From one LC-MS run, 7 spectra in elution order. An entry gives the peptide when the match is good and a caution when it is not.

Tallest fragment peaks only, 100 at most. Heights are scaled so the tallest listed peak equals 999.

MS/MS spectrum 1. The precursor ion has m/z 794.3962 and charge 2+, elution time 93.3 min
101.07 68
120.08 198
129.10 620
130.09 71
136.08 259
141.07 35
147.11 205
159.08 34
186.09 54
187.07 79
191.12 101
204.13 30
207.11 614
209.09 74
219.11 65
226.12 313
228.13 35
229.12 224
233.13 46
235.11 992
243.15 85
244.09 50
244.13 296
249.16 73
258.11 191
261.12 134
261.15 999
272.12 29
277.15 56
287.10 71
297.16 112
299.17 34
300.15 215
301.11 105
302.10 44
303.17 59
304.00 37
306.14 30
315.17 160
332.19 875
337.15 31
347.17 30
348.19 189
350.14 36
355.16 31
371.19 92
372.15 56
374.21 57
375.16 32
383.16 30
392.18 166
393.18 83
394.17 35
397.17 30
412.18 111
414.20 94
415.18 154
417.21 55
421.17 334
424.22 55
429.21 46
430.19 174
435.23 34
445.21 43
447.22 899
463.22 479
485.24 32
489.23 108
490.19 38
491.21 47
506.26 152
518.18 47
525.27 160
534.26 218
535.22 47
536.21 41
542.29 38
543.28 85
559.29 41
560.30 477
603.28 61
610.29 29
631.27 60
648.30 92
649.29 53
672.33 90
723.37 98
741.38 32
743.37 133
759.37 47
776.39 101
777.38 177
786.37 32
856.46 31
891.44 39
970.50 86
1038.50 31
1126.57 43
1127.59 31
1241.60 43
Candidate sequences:
  FAQN[+0.9840]GVNIAFTYNK (90%)
Precursor error: +3.1 ppm | Intensity explained: 27% | Organism: Helicobacter cinaedi | Order not fixed by the main ion series: F1-A2, G5-V6
Peak assignments:
* 101.07 = imm(Q)
* 120.08 = imm(F)
* 129.10 = y1-H2O
* 130.09 = y1-NH3
* 136.08 = imm(Y)
* 147.11 = y1
* 191.12 = a2
* 219.11 = b2
* 243.15 = y2-H2O
* 244.13 = y2-NH3
* 261.15 = y2
* 272.12 = int(N[+0.9840]GV)
* 299.17 = int(NIA)
* 301.11 = int(QN[+0.9840]G)
* 347.17 = b3
* 424.22 = y3
* 525.27 = y4
* 672.33 = y5
* 743.37 = y6
* 856.46 = y7
* 970.50 = y8
* 1126.57 = y10
* 1241.60 = y11

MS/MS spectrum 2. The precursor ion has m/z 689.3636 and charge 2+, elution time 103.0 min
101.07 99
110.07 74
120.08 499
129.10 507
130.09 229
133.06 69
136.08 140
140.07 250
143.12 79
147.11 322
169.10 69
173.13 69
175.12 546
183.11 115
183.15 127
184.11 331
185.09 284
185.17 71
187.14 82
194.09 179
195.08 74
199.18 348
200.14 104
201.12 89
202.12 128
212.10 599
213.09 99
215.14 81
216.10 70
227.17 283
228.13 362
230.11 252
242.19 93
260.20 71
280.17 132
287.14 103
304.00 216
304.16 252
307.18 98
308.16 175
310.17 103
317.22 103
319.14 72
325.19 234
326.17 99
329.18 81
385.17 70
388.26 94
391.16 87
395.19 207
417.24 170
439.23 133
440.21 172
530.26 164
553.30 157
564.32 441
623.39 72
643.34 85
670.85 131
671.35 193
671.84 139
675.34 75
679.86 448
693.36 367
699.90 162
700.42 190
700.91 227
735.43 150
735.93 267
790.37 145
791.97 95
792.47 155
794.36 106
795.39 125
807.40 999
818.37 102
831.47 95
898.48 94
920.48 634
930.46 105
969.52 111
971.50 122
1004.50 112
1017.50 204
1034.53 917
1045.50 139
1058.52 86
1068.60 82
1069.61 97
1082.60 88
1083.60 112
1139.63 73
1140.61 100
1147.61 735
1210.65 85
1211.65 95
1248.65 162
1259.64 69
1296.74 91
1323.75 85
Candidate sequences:
  QTLNLNEFIER picked at isotope +1 (99%)
Intensity explained: 51% | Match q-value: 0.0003 | Order not fixed by the main ion series: none
Peak assignments:
* 101.07 = a1
* 120.08 = imm(F)
* 175.12 = y1
* 187.14 = int(TL-CO)
* 200.14 = int(LN-CO)
* 202.12 = a2
* 212.10 = b2-H2O
* 213.09 = b2-NH3
* 215.14 = int(TL)
* 228.13 = int(LN)
* 230.11 = b2
* 287.14 = y2-NH3
* 304.16 = y2
* 325.19 = b3-H2O
* 326.17 = b3-NH3
* 329.18 = int(TLN)
* 391.16 = int(NEF)
* 417.24 = y3
* 439.23 = b4-H2O
* 440.21 = b4-NH3
* 553.30 = b5-NH3
* 564.32 = y4
* 675.34 = y5-H2O
* 679.86 = precursor-H2O++
* 693.36 = y5
* 790.37 = y6-NH3
* 795.39 = b7-H2O
* 807.40 = y6
* 920.48 = y7
* 1017.50 = y8-NH3
* 1034.53 = y8
* 1147.61 = y9
* 1248.65 = y10

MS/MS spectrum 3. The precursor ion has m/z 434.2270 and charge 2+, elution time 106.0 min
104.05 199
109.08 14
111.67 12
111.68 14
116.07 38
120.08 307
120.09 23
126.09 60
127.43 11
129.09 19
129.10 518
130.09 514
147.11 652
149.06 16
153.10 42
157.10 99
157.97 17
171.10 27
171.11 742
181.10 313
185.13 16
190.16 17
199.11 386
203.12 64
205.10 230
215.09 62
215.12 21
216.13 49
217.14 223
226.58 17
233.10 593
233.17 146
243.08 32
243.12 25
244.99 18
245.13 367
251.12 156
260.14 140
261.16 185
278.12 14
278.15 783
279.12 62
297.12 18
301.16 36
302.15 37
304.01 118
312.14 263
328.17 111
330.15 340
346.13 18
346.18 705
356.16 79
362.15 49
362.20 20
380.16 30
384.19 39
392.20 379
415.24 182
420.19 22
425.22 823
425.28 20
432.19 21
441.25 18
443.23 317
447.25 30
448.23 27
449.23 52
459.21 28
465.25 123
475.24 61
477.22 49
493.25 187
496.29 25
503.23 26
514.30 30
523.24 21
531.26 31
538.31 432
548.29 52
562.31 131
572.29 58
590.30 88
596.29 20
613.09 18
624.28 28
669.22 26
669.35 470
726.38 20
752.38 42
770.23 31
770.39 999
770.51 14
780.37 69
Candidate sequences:
  PTMLFMK (99%)
Precursor error: +0.0 ppm | Intensity explained: 86% | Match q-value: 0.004 | Organism: Helicobacter cinaedi | Order not fixed by the main ion series: none
Peak assignments:
* 104.05 = imm(M)
* 120.08 = imm(F)
* 129.10 = y1-H2O
* 130.09 = y1-NH3
* 147.11 = y1
* 171.11 = a2
* 181.10 = b2-H2O
* 199.11 = b2
* 205.10 = int(TM-CO)
* 215.09 = int(TM-H2O)
* 217.14 = int(ML-CO)
* 233.10 = int(TM)
* 233.17 = int(LF-CO)
* 245.13 = int(ML)
* 251.12 = int(FM-CO)
* 260.14 = y2-H2O
* 261.16 = int(LF)
* 278.15 = y2
* 279.12 = int(FM)
* 302.15 = a3
* 312.14 = b3-H2O
* 328.17 = int(TML-H2O)
* 330.15 = b3
* 346.18 = int(TML)
* 392.20 = int(MLF)
* 415.24 = a4
* 425.22 = y3
* 443.23 = b4
* 493.25 = int(TMLF)
* 523.24 = int(MLFM)
* 538.31 = y4
* 562.31 = a5
* 572.29 = b5-H2O
* 590.30 = b5
* 669.35 = y5
* 752.38 = y6-H2O
* 770.39 = y6

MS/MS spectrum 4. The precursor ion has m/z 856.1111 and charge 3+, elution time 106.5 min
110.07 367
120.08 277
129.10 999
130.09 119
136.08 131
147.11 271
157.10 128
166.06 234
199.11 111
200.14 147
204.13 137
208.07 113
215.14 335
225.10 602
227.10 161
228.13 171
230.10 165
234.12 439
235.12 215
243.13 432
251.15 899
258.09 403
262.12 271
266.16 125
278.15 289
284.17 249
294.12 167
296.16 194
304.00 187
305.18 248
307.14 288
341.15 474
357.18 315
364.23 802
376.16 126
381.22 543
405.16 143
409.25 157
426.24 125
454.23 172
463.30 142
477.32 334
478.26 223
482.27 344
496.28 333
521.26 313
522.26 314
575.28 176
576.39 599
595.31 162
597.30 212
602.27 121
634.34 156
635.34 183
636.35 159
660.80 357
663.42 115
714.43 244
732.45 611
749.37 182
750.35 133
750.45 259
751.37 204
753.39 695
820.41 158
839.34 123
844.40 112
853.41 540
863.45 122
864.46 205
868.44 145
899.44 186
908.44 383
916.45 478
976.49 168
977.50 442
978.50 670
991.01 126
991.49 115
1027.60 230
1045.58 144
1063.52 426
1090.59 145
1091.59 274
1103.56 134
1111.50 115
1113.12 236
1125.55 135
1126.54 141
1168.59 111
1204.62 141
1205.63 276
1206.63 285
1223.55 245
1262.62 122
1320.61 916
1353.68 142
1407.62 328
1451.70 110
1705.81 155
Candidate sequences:
  IHLLVSSPPTISPC[+57.0215]FYGVDTPHK picked at isotope +1 (99%)
Intensity explained: 47% | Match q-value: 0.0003 | Organism: Helicobacter cinaedi | Order not fixed by the main ion series: I1-H2, P8-I11, G17-V18
Peak assignments:
* 110.07 = imm(H)
* 120.08 = imm(F)
* 129.10 = y1-H2O
* 130.09 = y1-NH3
* 136.08 = imm(Y)
* 147.11 = y1
* 251.15 = b2
* 266.16 = y2-H2O
* 278.15 = int(PPT-H2O)
* 284.17 = y2
* 296.16 = int(PPT)
* 364.23 = b3
* 381.22 = y3
* 405.16 = int(PC[+57.0215]F)
* 409.25 = int(PPTI)
* 463.30 = int(HLLV)
* 477.32 = b4
* 482.27 = y4
* 496.28 = int(PPTIS)
* 576.39 = b5
* 597.30 = y5
* 660.80 = y11++
* 663.42 = b6
* 732.45 = b7-H2O
* 750.45 = b7
* 753.39 = y7
* 899.44 = y16-H2O++
* 908.44 = y16++
* 916.45 = y8
* 1027.60 = b10-H2O
* 1063.52 = y9
* 1223.55 = y10
* 1320.61 = y11
* 1407.62 = y12

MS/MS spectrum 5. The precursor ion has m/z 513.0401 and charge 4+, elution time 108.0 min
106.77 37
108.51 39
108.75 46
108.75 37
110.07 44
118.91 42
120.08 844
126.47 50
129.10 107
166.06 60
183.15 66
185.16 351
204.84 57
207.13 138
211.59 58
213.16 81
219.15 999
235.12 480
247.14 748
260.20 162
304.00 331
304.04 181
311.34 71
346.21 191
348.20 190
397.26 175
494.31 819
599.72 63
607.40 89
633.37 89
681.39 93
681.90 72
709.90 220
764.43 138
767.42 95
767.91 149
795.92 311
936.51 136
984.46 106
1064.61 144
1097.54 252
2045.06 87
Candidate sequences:
  VFVLGN[+0.9840]GPSLKDDVIPHIK (90%)
Precursor error: +0.3 ppm | Intensity explained: 76% | Order not fixed by the main ion series: V1-F2, P8-L10, D12-V14, I18-K19
Peak assignments:
* 110.07 = imm(H)
* 120.08 = imm(F)
* 129.10 = y1-H2O
* 185.16 = int(VL-CO)
* 207.13 = int(PH-CO)
* 213.16 = int(VL)
* 219.15 = a2
* 235.12 = int(PH)
* 247.14 = b2
* 260.20 = y2
* 346.21 = b3
* 348.20 = int(IPH)
* 397.26 = y3
* 494.31 = y4
* 607.40 = y5
* 681.39 = y12++
* 709.90 = y13++
* 767.42 = y14++
* 795.92 = y15++
* 936.51 = y8
* 1064.61 = y9

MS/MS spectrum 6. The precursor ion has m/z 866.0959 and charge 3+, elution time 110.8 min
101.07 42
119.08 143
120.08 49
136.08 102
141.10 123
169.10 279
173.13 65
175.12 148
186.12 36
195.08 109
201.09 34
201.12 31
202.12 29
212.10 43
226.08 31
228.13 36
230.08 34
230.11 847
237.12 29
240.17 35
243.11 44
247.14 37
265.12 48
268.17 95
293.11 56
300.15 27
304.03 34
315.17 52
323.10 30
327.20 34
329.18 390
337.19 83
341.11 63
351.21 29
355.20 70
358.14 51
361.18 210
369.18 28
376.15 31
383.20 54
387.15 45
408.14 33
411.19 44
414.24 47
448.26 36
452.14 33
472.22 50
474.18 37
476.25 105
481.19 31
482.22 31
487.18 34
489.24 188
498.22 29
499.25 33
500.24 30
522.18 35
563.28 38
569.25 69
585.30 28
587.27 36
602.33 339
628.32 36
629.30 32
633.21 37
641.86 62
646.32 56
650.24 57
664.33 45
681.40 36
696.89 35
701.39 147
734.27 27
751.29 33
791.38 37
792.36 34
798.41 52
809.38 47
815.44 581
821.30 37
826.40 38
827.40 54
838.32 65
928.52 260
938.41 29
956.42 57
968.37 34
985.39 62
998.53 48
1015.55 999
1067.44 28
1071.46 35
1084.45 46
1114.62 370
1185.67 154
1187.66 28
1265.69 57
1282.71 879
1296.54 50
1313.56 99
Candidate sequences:
  TQVFSTYEDNQPAVSINVLQGER picked at isotope +1 (99%)
Intensity explained: 78% | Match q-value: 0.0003 | Organism: Helicobacter cinaedi | Order not fixed by the main ion series: T1-Q2, E8-D9, N10-Q11, P12-A13, G21-E22
Peak assignments:
* 101.07 = imm(Q)
* 120.08 = imm(F)
* 136.08 = imm(Y)
* 141.10 = int(PA-CO)
* 169.10 = int(PA)
* 173.13 = int(SI-CO)
* 175.12 = y1
* 201.12 = int(SI)
* 202.12 = a2
* 212.10 = b2-H2O
* 228.13 = int(QV)
* 230.08 = int(DN)
* 230.11 = b2
* 237.12 = int(TY-CO)
* 243.11 = int(NQ)
* 247.14 = int(VF)
* 265.12 = int(TY)
* 268.17 = int(PAV)
* 293.11 = int(YE)
* 315.17 = int(SIN)
* 327.20 = int(INV)
* 329.18 = b3
* 355.20 = int(PAVS)
* 358.14 = int(DNQ)
* 361.18 = y3
* 414.24 = int(VSIN)
* 472.22 = y4-NH3
* 476.25 = b4
* 481.19 = int(STYE)
* 487.18 = int(EDNQ)
* 489.24 = y4
* 563.28 = b5
* 585.30 = y5-NH3
* 602.33 = y5
* 641.86 = y12++
* 646.32 = b6-H2O
* 664.33 = b6
* 696.89 = y13-H2O++
* 701.39 = y6
* 798.41 = y7-NH3
* 809.38 = b7-H2O
* 815.44 = y7
* 827.40 = b7
* 928.52 = y8
* 998.53 = y9-NH3
* 1015.55 = y9
* 1071.46 = b9
* 1114.62 = y10
* 1265.69 = y12-NH3
* 1282.71 = y12
* 1296.54 = b11-NH3
* 1313.56 = b11

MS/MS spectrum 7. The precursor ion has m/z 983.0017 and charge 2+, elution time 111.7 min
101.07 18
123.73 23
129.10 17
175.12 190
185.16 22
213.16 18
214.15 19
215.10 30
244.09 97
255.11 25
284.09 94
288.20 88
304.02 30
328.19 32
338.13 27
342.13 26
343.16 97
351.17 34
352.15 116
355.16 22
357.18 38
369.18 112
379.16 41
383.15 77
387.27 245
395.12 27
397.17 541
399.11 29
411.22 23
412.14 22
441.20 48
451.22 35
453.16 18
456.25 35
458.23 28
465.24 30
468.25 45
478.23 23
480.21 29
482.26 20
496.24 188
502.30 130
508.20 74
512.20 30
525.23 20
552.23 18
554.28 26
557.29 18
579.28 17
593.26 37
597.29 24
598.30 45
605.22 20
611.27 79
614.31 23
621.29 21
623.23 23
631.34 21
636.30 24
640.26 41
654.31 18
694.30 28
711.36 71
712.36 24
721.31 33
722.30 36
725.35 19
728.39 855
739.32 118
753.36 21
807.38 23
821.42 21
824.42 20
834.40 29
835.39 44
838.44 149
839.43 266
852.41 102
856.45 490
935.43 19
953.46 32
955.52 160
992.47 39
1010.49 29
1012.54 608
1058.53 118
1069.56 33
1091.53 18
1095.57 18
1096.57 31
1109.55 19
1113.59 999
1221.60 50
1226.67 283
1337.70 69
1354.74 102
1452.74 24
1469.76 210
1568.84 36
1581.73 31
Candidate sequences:
  N[-17.0265]GEIVDQITGVQPEDVIR (70%)
Peak assignments:
* 101.07 = imm(Q)
* 175.12 = y1
* 185.16 = int(IV-CO)
* 213.16 = int(IV)
* 215.10 = int(VD)
* 244.09 = int(DQ)
* 284.09 = b3
* 288.20 = y2
* 328.19 = int(IVD)
* 342.13 = int(PED)
* 343.16 = int(VDQ)
* 355.16 = int(QPE)
* 357.18 = int(DQI)
* 369.18 = a4
* 379.16 = b4-H2O
* 387.27 = y3
* 397.17 = b4
* 441.20 = int(PEDV)
* 456.25 = int(IVDQ)
* 458.23 = int(DQIT)
* 468.25 = a5
* 478.23 = b5-H2O
* 496.24 = b5
* 502.30 = y4
* 593.26 = b6-H2O
* 611.27 = b6
* 614.31 = y5-NH3
* 631.34 = y5
* 711.36 = y6-NH3
* 721.31 = b7-H2O
* 722.30 = b7-NH3
* 728.39 = y6
* 739.32 = b7
* 824.42 = a8
* 834.40 = b8-H2O
* 835.39 = b8-NH3
* 838.44 = y7-H2O
* 839.43 = y7-NH3
* 852.41 = b8
* 856.45 = y7
* 953.46 = b9
* 955.52 = y8
* 992.47 = b10-H2O
* 1010.49 = b10
* 1012.54 = y9
* 1091.53 = b11-H2O
* 1095.57 = y10-H2O
* 1096.57 = y10-NH3
* 1109.55 = b11
* 1113.59 = y10
* 1226.67 = y11
* 1337.70 = y12-NH3
* 1354.74 = y12
* 1452.74 = y13-NH3
* 1469.76 = y13

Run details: Sample: Helicobacter cinaedi CCUG 18818 = ATCC BAA-847. Experimental condition: strain: ATCC BAA-847. The peptides come from proteins digested with trypsin. The peptides were measured on Q Exactive HF.